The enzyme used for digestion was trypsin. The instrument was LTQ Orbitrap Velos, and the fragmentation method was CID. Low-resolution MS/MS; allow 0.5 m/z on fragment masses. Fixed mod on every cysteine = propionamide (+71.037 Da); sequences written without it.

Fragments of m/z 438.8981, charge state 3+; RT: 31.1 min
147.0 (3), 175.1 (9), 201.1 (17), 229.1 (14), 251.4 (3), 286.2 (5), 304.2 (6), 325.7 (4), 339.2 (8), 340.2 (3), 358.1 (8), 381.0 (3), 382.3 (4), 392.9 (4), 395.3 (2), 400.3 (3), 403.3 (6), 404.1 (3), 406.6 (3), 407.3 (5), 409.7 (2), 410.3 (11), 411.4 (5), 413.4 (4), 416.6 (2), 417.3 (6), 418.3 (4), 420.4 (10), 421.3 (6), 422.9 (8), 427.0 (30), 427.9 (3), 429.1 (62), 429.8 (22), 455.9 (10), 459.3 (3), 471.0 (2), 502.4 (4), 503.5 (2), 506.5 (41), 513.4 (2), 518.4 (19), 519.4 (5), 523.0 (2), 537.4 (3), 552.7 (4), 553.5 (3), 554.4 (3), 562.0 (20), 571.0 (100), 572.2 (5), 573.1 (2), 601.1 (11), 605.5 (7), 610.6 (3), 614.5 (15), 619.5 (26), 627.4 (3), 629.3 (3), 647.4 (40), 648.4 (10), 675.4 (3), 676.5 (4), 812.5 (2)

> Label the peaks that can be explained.
571.0 = y9++ or b10++; 506.5 = y8++; 562.0 = b10-H2O++ or y9-H2O++; 201.1 = y3++; 614.5 = y10++; 410.3 = y10+++; 455.9 = y7++; 175.1 = y1 or b2; 304.2 = b3; 325.7 = y5++; 400.3 = y3; 537.4 = y4; 147.0 = a2

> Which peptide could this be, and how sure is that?
SSETFILHQPR
Match confidence: 0.99
Could also be: none